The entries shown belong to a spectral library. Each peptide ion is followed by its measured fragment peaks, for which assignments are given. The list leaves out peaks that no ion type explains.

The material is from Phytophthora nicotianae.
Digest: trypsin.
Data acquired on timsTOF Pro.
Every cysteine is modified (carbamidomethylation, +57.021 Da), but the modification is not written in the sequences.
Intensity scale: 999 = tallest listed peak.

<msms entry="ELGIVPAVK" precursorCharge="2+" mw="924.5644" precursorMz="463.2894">
<mz_array>367.2330 395.2290 413.2420 414.2720 513.3400 626.4180 683.4430 796.5360</mz_array>
<intensity_array>141 20 17 379 386 88 999 29</intensity_array>
<ann>"int. GIVP" "b4-H2O" "b4" "y4" "y5" "y6" "y7" "y8"</ann>
</msms>
Probability: 99%

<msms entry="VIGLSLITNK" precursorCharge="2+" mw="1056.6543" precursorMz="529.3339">
<mz_array>261.1550 371.2300 475.2880 588.3740 675.4080 845.5110 958.5950</mz_array>
<intensity_array>29 19 90 20 233 999 229</intensity_array>
<ann>"y2" "int. IGLS" "y4" "y5" "y6" "y8" "y9"</ann>
</msms>
Probability: 99%

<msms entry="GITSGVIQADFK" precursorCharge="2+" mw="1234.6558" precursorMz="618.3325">
<mz_array>272.1650 341.1830 480.2520 497.2810 515.2840 524.2750 533.2820 608.3070 609.3210 609.8330 721.3900 820.4590 827.4620 877.4840 946.5000 964.5110 1065.5699</mz_array>
<intensity_array>60 67 99 112 113 60 146 114 576 86 999 173 58 940 82 753 860</intensity_array>
<ann>"b3" "b4-H2O" "y4" "b6-H2O" "b6" "y10-H2O(2+)" "y10(2+)" "y5" "precursor-H2O(2+)" "precursor-NH3(2+)" "y6" "y7" "b9" "y8" "y9-H2O" "y9" "y10"</ann>
</msms>
Probability: 90%